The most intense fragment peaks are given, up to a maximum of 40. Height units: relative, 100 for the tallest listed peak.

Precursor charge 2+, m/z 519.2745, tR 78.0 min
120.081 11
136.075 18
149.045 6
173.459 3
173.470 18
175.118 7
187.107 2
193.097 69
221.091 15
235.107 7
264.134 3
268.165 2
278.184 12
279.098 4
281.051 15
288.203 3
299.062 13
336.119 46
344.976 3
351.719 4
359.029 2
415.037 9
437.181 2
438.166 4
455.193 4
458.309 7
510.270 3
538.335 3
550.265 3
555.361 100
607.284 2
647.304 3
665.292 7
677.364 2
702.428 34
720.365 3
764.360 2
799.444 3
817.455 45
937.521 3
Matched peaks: y1 (175.118), y2 (288.203), y4 (458.309), y5 (555.361), y5^2 (278.184), y6 (702.428), y6^2 (351.719), y7 (817.455), b2 (221.091), b3 (336.119), y5-NH3 (538.335), y7-H2O (799.444), a2 (193.097), p-H2O^2 (510.270), internal-PAV (268.165), internal-YD (279.098), immonium F (120.081), immonium Y (136.075)
Proposed peptides:
#1 GYDFPAVLR	high
Mods: none; Theoretical neutral mass: 1036.5342 Da; Cleavages seen: 6 of 8; Order not shown by the fragments: G1-Y2, A6-V7
Likely also present: VPTPNVSVVDLTC[Carboxymethyl]R (3+, m/z 519.94): y3 (437.181), y4 (550.265), y5 (665.292), y6 (764.360)

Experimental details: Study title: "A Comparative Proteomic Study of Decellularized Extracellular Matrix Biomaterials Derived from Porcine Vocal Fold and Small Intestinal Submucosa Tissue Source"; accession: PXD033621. The sample was obtained from Sus scrofa. Sample details: material: vocal fold; treatment: native (not decellularized). For digestion, trypsin was used. Acquisition was done on Orbitrap Fusion.